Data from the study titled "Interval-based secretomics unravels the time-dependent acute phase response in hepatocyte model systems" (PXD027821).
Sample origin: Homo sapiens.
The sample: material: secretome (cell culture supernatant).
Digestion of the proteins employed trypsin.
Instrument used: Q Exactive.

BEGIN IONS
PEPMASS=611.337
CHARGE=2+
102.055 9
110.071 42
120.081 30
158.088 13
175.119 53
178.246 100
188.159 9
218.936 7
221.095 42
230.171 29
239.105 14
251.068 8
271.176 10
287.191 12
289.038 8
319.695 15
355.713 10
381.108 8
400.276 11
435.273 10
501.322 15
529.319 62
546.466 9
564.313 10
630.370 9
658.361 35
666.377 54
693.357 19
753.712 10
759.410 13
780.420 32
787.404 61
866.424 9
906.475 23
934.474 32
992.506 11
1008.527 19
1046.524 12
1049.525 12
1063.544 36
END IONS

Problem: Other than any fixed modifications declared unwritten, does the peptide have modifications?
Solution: Yes (a TMT 6/10/11-plex tag on the N-terminus).

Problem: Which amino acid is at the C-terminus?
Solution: Arginine (R).

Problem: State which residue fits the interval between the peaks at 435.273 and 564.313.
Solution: The residue matching the gap of 129.040 is glutamate (E), residue mass 129.043.

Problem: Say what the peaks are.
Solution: 175.119 [y1 +R], 435.273 [y3 +FI], 564.313 [y4 +E], 693.357 [y5 +E], 287.191 [b1 +(+229.16)-G], 400.276 [b2 +L], 529.319 [b3 +E], 658.361 [b4 +E], 787.404 [b5 +E], 934.474 [b6 +F], 271.176 [y2-NH3], 501.322 [a3], 630.370 [a4], 759.410 [a5], 906.475 [a6], 102.055 [Imm-E], 120.081 [Imm-F], 230.171 [cleaved tag]

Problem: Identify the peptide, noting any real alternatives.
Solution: (+229.16)-GLEEEFIR
Chance of being right: 0.99
Not ruled out: -

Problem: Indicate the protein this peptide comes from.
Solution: Tryptophan 2,3-dioxygenase (TDO2, P48775), residues 233 to 240.